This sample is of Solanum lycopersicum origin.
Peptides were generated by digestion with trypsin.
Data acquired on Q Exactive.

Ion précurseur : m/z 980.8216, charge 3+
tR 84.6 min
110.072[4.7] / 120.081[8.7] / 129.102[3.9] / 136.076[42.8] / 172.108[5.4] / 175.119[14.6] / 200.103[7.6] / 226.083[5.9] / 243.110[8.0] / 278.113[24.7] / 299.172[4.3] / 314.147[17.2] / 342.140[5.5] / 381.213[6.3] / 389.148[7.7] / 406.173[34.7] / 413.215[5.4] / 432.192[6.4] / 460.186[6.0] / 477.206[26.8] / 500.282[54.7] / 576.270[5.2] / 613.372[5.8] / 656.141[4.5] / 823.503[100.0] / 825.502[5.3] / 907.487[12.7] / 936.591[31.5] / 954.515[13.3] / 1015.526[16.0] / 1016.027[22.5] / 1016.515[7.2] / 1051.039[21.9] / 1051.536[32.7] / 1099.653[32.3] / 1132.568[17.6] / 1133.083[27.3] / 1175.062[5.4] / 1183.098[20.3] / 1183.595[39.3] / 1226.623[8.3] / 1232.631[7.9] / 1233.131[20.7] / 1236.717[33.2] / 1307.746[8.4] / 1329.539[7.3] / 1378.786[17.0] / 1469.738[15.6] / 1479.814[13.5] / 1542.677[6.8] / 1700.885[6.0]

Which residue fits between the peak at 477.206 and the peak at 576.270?
The residue matching the gap of 99.064 is valine (V), residue mass 99.068.

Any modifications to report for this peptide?
No, none.

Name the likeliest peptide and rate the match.
1) YNQAVTYASENGYTAAHYLPIIPVER - firm, 99%

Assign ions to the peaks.
823.503 y(7); 500.282 y(4); 136.076 imm. Y; 1183.595 y(21)(2+)+i; 406.173 b(3); 1236.717 y(10); 1051.536 y(19)(2+)+i; 1099.653 y(9); 936.591 y(8); 477.206 b(4); 278.113 b(2); 1016.027 y(18)(2+)+i; 1051.039 y(19)(2+); 1233.131 y(22)(2+)+i; 1183.098 y(21)(2+); 1132.568 y(20)(2+); 314.147 int. NQA; 1378.786 y(12); 1015.526 y(18)(2+); 175.119 y(1); 1479.814 y(13); 907.487 y(16)(2+); 1307.746 y(11); 243.110 int. NQ; 1232.631 y(22)(2+); 389.148 b(3)-NH3; 200.103 int. QA; 460.186 b(4)-NH3; 613.372 y(5); 413.215 int. NQAV; 172.108 int. QA-CO; 576.270 b(5); 110.072 imm. H; 299.172 int. QAV

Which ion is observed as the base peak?
The peak at m/z 823.503 is assigned to y(7), which represents the last 7 residues (PIIPVER), charge 1+.

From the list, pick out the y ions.
y1, y4, y5, y7, y8, y9, y10, y11, y12, y13, y16, y18, y19, y20, y21 and y22.

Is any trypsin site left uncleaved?
None.

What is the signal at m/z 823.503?
Peak at m/z 823.503, assigned y(7): the last 7 residues (PIIPVER), charge 1+.